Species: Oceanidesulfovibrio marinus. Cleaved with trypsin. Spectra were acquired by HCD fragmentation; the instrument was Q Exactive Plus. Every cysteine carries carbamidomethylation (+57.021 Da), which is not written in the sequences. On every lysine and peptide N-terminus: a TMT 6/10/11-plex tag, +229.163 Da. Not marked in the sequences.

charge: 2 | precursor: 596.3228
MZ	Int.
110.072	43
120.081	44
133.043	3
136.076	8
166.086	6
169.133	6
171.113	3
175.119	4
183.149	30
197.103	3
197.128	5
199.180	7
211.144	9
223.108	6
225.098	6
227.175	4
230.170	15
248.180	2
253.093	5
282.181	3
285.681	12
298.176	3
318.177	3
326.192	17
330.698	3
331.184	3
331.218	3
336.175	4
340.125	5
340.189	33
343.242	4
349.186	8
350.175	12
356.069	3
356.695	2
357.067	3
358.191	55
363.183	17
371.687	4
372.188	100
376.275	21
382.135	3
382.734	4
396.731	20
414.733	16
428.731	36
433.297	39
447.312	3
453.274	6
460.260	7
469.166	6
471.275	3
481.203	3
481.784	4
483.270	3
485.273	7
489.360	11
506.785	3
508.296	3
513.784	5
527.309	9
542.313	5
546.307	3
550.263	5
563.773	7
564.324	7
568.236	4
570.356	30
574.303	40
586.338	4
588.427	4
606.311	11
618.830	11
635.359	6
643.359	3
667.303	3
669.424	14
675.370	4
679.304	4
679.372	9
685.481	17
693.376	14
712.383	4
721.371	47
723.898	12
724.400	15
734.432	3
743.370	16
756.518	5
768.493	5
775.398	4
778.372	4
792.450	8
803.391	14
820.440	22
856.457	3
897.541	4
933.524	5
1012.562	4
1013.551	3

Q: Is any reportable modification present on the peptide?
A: Yes. To report: oxidation on M1.

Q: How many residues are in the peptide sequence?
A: Number of residues: 8.

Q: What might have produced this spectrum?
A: M(ox)QTHLLGF
ID confidence: 90%

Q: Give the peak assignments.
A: y1 at 166.086 | y2 at 223.108 | y5 at 586.338 | b3 at 606.311 | b4 at 743.370 | b4(2+) at 372.188 | b5 at 856.457 | b5(2+) at 428.731 | b6(2+) at 485.273 | b7(2+) at 513.784 | b3-CH4SO at 542.313 | b4-CH4SO at 679.372 | b4-H2O(2+) at 363.183 | b5-CH4SO at 792.450 | prec-CH4SO(2+) at 564.324 | imm(H) at 110.072 | imm(F) at 120.081 | tag ion at 230.170